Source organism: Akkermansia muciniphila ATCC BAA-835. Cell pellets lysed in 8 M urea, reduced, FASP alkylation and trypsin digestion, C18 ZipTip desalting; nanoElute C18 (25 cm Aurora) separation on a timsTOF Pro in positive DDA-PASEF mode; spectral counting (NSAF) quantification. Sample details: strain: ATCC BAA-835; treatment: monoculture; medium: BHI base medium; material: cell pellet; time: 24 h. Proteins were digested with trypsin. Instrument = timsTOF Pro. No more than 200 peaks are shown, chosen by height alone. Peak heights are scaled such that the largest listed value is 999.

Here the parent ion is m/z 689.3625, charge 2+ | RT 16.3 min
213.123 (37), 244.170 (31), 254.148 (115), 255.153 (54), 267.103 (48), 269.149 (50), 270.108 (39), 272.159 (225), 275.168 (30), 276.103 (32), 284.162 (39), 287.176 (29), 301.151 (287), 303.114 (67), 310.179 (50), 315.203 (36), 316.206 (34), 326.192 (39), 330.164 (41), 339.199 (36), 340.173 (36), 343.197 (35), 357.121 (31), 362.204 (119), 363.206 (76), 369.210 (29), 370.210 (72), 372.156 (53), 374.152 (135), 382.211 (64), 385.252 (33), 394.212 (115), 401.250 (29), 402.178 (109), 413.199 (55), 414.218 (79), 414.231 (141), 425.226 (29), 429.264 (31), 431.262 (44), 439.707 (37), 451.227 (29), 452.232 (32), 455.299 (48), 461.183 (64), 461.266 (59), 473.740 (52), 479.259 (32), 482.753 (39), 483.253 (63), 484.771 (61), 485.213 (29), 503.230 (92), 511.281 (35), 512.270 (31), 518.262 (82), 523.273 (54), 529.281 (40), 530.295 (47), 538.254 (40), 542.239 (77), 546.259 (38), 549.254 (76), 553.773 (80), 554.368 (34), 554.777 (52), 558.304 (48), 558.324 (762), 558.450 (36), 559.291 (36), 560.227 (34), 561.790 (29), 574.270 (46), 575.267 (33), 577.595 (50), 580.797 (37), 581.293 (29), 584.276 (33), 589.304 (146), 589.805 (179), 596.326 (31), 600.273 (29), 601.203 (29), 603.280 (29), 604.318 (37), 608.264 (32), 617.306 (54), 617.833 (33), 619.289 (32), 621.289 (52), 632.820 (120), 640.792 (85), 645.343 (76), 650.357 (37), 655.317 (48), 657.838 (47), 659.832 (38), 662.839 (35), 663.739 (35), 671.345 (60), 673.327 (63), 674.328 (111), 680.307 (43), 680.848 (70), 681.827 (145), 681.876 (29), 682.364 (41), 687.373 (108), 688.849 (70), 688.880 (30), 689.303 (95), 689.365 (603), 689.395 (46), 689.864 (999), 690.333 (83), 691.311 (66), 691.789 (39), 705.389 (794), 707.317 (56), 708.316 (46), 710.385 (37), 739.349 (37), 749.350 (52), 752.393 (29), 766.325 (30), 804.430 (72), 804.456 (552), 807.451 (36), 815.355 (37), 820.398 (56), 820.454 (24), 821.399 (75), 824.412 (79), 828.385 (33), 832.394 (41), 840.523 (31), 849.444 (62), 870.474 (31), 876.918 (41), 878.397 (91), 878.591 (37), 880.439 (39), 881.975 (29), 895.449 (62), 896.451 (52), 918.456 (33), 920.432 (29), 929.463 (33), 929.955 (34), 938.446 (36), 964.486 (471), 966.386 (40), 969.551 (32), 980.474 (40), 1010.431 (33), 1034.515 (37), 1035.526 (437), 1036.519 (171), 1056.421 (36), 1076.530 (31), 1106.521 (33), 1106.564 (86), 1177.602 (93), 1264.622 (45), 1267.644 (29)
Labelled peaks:
- 275.168: y2
- 362.204: y3
- 461.266: y4
- 558.324: y5
- 705.389: y6
- 804.456: y7
- 964.486: y8
- 482.753: y8^2
- 1035.526: y9
- 518.262: y9^2
- 1106.564: y10
- 553.773: y10^2
- 1177.602: y11
- 589.304: y11^2
- 1264.622: y12
- 632.820: y12^2
- 272.159: b3
- 343.197: b4
- 414.231: b5
- 574.270: b6
- 673.327: b7
- 820.398: b8
- 687.373: y6-H2O
- 394.212: y7-NH3^2
- 473.740: y8-H2O^2
- 580.797: y11-NH3^2
- 254.148: b3-H2O
- 655.317: b7-H2O
- 315.203: a4
- 680.848: parent-NH3^2
- 689.365: parent^2
- 301.151: int. SAAA
- 402.178: int. AAC(cam)V
- 589.805: y11^2 isotope
- 689.864: parent^2 isotope
Putative peptide: ISAAAC(cam)VFPVSQK (0.99)
PTMs: carbamidomethylation on C6
Formula: C61H100N16O18S
Calculated mass: 1376.7122 Da
Share of listed intensity explained: 54%
Backbone bonds with an ion: 11 of 12
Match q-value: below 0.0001
From protein: Diadenylate cyclase (dacA, B2UNC7)
Residues: 207-219
Species: Akkermansia muciniphila
Residues the ladder does not order: Q12-K13